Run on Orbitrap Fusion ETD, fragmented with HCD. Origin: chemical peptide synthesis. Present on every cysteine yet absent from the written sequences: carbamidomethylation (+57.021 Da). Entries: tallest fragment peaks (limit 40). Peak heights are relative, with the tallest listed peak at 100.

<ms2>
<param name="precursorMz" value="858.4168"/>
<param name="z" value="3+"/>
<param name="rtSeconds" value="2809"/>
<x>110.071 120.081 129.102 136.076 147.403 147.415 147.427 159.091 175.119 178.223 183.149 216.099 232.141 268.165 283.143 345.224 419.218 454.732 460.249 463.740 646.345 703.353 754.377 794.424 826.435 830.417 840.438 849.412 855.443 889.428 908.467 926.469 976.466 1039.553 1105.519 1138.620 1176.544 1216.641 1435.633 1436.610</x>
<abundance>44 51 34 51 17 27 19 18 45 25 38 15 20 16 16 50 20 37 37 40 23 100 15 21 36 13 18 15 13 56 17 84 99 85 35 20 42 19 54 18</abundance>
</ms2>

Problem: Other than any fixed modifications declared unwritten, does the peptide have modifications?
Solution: No modifications to list.

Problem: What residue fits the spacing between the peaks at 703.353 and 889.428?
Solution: The match is tryptophan (W): gap 186.075, residue mass 186.079.

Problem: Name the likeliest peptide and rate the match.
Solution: PLHSVGYTALVGSDAESWGWDLGR
Confidence in the match: very high, 99%

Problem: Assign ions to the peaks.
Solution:
- 175.119: y1
- 232.141: y2
- 345.224: y3
- 460.249: y4
- 646.345: y5
- 703.353: y6
- 889.428: y7
- 976.466: y8
- 1105.519: y9
- 1176.544: y10
- 1435.633: y13
- 754.377: b7
- 855.443: b8
- 926.469: b9
- 463.740: b9 2+
- 1039.553: b10
- 1138.620: b11
- 419.218: b8-H2O 2+
- 908.467: b9-H2O
- 454.732: b9-H2O 2+
- 183.149: a2
- 110.071: immonium H
- 136.076: immonium Y
- 159.091: immonium W

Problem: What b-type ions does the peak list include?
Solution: b7, b8, b9, b10 and b11.

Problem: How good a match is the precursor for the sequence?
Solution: Taking 858.4188 as the calculated m/z, the error equals -2.4 ppm.